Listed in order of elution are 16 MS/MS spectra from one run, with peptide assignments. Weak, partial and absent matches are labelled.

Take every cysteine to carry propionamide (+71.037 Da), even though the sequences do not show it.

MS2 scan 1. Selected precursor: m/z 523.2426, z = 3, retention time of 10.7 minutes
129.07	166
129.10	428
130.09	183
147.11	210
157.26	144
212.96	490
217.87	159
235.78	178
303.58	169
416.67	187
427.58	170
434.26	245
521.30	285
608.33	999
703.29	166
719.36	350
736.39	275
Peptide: NDKSEEEQSSSSLK (probable)
Formula: C61H102N18O30
Annotation:
y1-H2O	129.10
y1-NH3	130.09
y1	147.11
b7^2	416.67
y4	434.26
y5	521.30
y6	608.33
b6	703.29
y7-NH3	719.36
y7	736.39

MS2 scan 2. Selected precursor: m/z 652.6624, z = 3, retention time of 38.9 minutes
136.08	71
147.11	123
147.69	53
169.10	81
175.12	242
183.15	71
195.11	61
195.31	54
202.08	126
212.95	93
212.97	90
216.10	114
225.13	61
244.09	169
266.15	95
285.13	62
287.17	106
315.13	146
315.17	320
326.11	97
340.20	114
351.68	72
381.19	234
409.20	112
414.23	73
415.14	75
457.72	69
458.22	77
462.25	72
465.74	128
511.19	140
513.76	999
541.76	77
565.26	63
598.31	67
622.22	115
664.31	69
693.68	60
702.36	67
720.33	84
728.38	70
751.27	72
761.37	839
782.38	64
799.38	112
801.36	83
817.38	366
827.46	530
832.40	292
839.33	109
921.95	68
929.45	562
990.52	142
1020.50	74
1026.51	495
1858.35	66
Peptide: IPNKFQSDPPAPSDDSIK (probable)
Formula: C86H134N22O30
Annotation:
y1	147.11
internal-PA	169.10
a2	183.15
internal-PP	195.11
internal-QS	216.10
internal-PPA	266.15
internal-PNK	340.20
y7^2	381.19
internal-PSDD	415.14
y4	462.25
b8^2	465.74
y10^2	513.76
internal-PPAPSD	565.26
b11^2	598.31
y6	664.31
internal-PNKFQS	702.36
y7	761.37
y8	832.40
y17^2	921.95
y9	929.45
y10	1026.51

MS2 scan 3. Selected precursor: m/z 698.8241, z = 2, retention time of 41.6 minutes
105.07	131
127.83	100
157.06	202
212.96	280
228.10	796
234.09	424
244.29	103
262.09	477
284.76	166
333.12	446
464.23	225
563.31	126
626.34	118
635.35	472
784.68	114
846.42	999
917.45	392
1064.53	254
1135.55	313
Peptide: SCAFAPADVTSEK (secure)
Formula: C59H93N15O22S
Annotation:
a2	234.09
b2	262.09
b3	333.12
y4	464.23
y5	563.31
y8	846.42
y9	917.45
y10	1064.53
y11	1135.55

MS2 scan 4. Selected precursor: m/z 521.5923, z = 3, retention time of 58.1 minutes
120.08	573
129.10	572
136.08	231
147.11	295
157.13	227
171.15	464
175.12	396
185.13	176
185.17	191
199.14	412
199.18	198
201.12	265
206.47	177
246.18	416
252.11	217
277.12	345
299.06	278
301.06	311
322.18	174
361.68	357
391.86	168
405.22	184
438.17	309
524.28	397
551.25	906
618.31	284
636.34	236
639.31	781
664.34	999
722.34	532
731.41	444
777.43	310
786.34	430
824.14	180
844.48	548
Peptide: NHEGLLLM[Oxidation]DTTFR (secure)
Formula: C67H107N19O22S
Annotation:
imm F	120.08
y1	175.12
b2	252.11
y2	322.18
y3-H2O	405.22
b4	438.17
y4	524.28
b5	551.25
a6	636.34
y5	639.31
b6	664.34
y6-CH4SO	722.34
b7	777.43
y6	786.34

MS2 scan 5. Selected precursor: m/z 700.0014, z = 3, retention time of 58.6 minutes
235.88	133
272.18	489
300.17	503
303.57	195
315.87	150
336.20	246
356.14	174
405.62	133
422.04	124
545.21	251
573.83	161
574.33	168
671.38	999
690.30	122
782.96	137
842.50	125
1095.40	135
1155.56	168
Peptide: WIVPGGGM[Oxidation]EPEEEPGTAAVR (uncertain)
Annotation:
a2	272.18
b2	300.17
y7^2	336.20
internal-EPE	356.14
internal-PGGGM[Oxidation]E	545.21
y6	574.33
y7	671.38
y11	1155.56

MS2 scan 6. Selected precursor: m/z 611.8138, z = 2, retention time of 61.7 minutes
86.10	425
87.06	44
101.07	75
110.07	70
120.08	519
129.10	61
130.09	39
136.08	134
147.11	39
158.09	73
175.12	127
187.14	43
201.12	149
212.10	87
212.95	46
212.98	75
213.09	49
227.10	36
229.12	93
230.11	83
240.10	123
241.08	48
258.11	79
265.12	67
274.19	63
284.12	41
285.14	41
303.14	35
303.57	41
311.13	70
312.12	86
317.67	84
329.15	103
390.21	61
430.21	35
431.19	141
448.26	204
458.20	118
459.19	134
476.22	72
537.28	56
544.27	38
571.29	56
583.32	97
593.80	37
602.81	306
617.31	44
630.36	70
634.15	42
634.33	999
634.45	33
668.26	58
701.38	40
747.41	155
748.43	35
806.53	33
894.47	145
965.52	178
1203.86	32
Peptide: QEAFIPFSAGR (secure)
Formula: C56H83N15O16
Annotation:
imm L/I	86.10
a1	101.07
imm F	120.08
y1-NH3	158.09
y1	175.12
a2	230.11
b2-H2O	240.10
b2-NH3	241.08
b2	258.11
b3-H2O	311.13
b3-NH3	312.12
y6^2	317.67
b3	329.15
y4	390.21
b4-H2O	458.20
b4-NH3	459.19
b4	476.22
y5	537.28
b5-H2O	571.29
precursor-H2O^2	602.81
y6-NH3	617.31
y6	634.33
y7	747.41
y8	894.47
y9	965.52

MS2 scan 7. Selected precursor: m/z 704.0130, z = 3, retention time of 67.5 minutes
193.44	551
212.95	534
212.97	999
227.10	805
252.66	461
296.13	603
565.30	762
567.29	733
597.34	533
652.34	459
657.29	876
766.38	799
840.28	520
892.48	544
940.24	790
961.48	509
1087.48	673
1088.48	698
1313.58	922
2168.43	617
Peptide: QGAQIVSLPECFNSPYGTK (probable)
Formula: C93H144N24O30S
Annotation:
y5	565.30
b6	597.34
y6	652.34
y11^2	657.29
y7	766.38
y9	1087.48
y9 M+1	1088.48
y11	1313.58

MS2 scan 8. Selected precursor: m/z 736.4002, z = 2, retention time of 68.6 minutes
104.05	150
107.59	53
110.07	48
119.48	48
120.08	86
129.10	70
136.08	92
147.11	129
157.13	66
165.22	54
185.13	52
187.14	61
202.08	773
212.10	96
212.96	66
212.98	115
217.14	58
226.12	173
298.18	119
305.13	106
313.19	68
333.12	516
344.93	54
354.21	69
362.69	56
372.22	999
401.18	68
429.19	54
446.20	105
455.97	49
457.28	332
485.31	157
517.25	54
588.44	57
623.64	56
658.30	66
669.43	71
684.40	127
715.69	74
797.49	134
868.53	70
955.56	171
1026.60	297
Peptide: SNMIASALAQIPQK (secure)
Formula: C63H110N18O20S
Annotation:
imm M	104.05
y1-H2O	129.10
y1	147.11
internal-IA-CO	157.13
internal-IA	185.13
b2	202.08
internal-PQ	226.12
a3	305.13
internal-LAQ	313.19
b3	333.12
y3-H2O	354.21
y3	372.22
b4	446.20
y4	485.31
b5	517.25
y6	684.40
y7	797.49
y8	868.53
y9	955.56
y10	1026.60

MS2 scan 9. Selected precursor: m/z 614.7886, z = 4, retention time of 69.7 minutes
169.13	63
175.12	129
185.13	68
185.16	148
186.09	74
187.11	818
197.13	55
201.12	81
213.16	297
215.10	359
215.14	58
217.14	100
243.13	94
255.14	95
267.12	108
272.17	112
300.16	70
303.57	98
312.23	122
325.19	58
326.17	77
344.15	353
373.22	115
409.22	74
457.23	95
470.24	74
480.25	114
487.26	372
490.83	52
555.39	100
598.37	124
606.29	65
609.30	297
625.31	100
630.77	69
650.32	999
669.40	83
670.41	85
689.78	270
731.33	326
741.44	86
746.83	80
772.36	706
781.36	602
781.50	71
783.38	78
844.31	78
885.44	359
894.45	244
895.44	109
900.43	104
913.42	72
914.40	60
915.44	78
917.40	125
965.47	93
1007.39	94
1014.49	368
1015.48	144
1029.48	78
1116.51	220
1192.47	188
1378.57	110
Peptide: SVGQYDNHGSFGELALMYNTPR (probable)
Formula: C107H158N30O35S
Annotation:
y1	175.12
b2	187.11
y2-NH3	255.14
y2	272.17
internal-GEL	300.16
y3	373.22
y4-NH3	470.24
y4	487.26
y5	650.32
b13^2	689.78
y6	781.36
y7	894.45
b13	1378.57
Likely also present: DVELYEAFSR/2 at m/z 614.80, with b2 215.10, b3 344.15, y3 409.22, b4 457.23, y4 480.25, y5 609.30, y6 772.36, y7 885.44, y8 1014.49

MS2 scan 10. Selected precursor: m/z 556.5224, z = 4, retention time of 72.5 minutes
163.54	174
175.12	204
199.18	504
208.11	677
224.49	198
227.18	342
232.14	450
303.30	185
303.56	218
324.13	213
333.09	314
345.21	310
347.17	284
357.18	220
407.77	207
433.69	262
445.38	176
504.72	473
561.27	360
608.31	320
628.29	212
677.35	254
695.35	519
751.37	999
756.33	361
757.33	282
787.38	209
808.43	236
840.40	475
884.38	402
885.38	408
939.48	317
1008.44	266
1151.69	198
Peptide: NQDHSALQNLYMLSSTVSSK (probable)
Formula: C93H151N27O34S
Annotation:
b9^2	504.72
b10^2	561.27
y11^2	608.31
y7-H2O	677.35
y7	695.35
b13-NH3^2	756.33
y8	808.43
y9	939.48
b9	1008.44

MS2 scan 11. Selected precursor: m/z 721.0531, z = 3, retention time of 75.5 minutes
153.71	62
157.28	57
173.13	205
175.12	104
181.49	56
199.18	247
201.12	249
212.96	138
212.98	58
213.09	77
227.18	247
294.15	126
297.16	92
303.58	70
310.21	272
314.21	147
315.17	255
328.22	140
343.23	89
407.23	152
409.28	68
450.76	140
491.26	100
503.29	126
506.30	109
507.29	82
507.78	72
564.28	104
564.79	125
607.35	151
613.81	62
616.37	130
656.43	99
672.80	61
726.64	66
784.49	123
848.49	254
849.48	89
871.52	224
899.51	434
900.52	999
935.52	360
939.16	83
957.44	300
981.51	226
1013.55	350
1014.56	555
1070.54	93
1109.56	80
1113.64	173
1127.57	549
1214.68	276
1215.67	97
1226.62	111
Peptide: KGEPISTEDLGVSGALTVLM[Oxidation]K (secure)
Formula: C93H161N23O33S
Annotation:
y2	294.15
b3-H2O	297.16
internal-LTV	314.21
b3	315.17
y3-CH4SO	343.23
y3	407.23
y4	506.30
b5-H2O	507.29
b11^2	564.28
b11^2 M+1	564.79
y5	607.35
b12^2	613.81
y6-CH4SO	656.43
y8-CH4SO	784.49
y8	848.49
y9-CH4SO	871.52
y9	935.52
b9	957.44
b10	1070.54
b11	1127.57
b12	1226.62
Likely also present: LLTVNPWLTQVR/2 at m/z 720.42, with y1 175.12, b2 227.18, b3 328.22, y4 503.29, y5 616.37, y7 899.51, y8 1013.55

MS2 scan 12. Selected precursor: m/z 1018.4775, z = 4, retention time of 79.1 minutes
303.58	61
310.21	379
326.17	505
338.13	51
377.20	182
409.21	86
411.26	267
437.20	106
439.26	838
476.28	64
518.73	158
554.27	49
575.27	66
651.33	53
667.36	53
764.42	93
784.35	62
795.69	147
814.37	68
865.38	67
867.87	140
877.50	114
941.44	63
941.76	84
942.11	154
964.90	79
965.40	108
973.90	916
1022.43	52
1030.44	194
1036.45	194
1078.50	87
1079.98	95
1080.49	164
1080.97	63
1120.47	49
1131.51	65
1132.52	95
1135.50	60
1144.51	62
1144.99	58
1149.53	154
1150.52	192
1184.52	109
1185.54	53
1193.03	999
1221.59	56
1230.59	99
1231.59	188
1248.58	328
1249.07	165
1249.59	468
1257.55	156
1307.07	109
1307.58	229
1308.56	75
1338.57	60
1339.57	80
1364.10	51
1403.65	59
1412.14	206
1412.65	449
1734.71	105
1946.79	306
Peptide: YASICQQNGLVPIVEPEVIPDGSHDMEHCQYVTEK (secure)
Formula: C176H272N46O59S3
Annotation:
internal-LVP	310.21
internal-VEP	326.17
y3	377.20
internal-PIVE	439.26
y4	476.28
internal-PEVIPD	651.33
y20^3	795.69
b7	865.38
y14^2	867.87
y7	941.44
y24^3	941.76
y16-H2O^2	964.90
y16-NH3^2	965.40
y16^2	973.90
y17^2	1030.44
b9	1036.45
y8	1078.50
y18^2	1079.98
y18^2 M+1	1080.49
b10-H2O	1131.51
b10-NH3	1132.52
y19-H2O^2	1135.50
y19^2	1144.51
b10	1149.53
y20-NH3^2	1184.52
y20^2	1193.03
b11-H2O	1230.59
b11-NH3	1231.59
b11	1248.58
b11 M+1	1249.59
y21^2	1257.55
y22^2	1307.07
y22^2 M+1	1307.58
y10	1338.57
y10 M+1	1339.57
y24-NH3^2	1403.65
y24^2	1412.14
y24^2 M+1	1412.65
y14	1734.71
y16	1946.79

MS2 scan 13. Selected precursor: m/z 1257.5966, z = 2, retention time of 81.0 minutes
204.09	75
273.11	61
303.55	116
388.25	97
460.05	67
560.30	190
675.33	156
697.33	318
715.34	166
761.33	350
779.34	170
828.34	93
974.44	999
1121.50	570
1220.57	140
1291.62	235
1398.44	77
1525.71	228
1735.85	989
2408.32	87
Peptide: GLGM[Oxidation]GM[Oxidation]TVPISFAVFPSDDGDLQK (probable)
Formula: C110H172N26O37S2
Annotation:
y3	388.25
y5	560.30
y6	675.33
b8-CH4SO	715.34
b8-H2O	761.33
b8	779.34
y9	974.44
y10	1121.50
y11	1220.57
y12	1291.62
y14	1525.71
y16	1735.85

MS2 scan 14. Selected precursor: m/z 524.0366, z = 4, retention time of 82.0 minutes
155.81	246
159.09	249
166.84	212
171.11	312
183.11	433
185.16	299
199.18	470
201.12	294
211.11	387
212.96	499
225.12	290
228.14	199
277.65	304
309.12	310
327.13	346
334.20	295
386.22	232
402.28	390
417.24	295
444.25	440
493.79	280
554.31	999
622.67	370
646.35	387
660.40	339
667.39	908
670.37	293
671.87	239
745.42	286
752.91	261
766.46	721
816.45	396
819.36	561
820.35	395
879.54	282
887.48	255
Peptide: LNSGEDKIEDILVLHLER (probable)
Formula: C91H153N25O31
Annotation:
b2-NH3	211.11
b2	228.14
y4^2	277.65
y5^2	334.20
y3	417.24
y4	554.31
y16^3	622.67
y5	667.39
y6	766.46
y7	879.54

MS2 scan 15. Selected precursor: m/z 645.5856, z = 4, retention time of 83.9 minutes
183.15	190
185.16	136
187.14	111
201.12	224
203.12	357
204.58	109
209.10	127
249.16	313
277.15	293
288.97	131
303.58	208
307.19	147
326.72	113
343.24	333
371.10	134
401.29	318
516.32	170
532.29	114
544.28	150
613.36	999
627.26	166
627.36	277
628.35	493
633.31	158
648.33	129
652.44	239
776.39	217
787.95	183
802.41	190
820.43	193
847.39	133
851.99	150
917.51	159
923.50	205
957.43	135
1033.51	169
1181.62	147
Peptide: LYVTTSLYSAWDKQFYPDLIR (probable)
Formula: C123H179N27O34
Annotation:
a2	249.16
b2	277.15
y5^2	307.19
y3	401.29
y4	516.32
y5	613.36
y12^2	776.39
y7	923.50

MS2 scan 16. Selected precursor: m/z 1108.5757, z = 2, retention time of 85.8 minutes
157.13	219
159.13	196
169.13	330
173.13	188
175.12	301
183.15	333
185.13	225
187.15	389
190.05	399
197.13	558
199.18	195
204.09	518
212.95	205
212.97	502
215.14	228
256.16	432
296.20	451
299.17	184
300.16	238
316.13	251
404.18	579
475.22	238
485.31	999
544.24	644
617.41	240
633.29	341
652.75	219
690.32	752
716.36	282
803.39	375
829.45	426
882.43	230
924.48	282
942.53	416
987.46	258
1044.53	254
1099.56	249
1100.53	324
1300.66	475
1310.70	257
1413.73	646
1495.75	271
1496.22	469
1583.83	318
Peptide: [Acetyl]-M[Oxidation]ITSAAGIISLLDEEEPQLK (probable)
Formula: C96H162N22O35S
Annotation:
internal-IT-CO	187.15
b1	190.05
internal-IT-H2O	197.13
internal-IT	215.14
b3	404.18
y4	485.31
b5-H2O	544.24
b6	633.29
b7	690.32
b8	803.39
y8	987.46
precursor-H2O^2	1099.56
y9	1100.53
y11	1300.66
y12	1413.73
y14	1583.83

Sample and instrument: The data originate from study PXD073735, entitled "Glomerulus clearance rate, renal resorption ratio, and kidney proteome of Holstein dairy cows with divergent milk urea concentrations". The biological material was derived from Bos taurus. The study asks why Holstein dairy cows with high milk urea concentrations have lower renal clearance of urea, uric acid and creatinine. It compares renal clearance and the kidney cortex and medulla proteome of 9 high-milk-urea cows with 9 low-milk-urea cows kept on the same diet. Sample details: strain: German Holstein; material: kidney cortex and medulla; medium: total mixed ration, 15% crude protein. Cleaved with trypsin. Tandem mass spectra were obtained on Q Exactive HF.